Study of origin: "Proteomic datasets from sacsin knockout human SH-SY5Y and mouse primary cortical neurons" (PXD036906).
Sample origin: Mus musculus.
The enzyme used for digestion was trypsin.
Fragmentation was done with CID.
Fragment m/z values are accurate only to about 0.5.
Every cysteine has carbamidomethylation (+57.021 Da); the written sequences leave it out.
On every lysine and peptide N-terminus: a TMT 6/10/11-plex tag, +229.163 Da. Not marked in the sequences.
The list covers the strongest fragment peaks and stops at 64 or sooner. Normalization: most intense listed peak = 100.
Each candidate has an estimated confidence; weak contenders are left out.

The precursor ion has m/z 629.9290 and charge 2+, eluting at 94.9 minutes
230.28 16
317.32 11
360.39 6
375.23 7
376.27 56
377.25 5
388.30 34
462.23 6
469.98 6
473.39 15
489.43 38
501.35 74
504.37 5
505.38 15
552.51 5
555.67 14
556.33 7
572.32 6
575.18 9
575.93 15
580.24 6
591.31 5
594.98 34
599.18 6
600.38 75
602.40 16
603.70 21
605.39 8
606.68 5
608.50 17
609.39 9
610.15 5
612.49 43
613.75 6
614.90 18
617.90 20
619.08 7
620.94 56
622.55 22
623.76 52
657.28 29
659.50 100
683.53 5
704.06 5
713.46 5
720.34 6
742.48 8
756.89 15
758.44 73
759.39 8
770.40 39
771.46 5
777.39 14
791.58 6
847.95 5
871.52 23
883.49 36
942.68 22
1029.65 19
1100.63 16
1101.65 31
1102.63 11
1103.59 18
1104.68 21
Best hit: SAIVGLIK - 99%
Calculated mass: 1257.8426 Da; Precursor error: +0.7 ppm; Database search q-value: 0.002; Protein: Ubiquitin-conjugating enzyme E2 variant 3 (Uevld, Q3U1V6); Protein's organism: Mus musculus; Precursor neutral mass: 1257.843 Da; Order not fixed by the main ion series: none
Peak labels:
659.50  y4
600.38  b4
501.35  b3
758.44  y5
620.94  parent-H2O²⁺
376.27  y1
770.40  b6
489.43  y2
883.49  b7
388.30  b2
657.28  b5
871.52  y6
942.68  y7
602.40  y3
473.39  a3
317.32  b1
759.39  y5+i
742.48  a6
360.39  a2
572.32  a4
377.25  y1+i
771.46  b6+i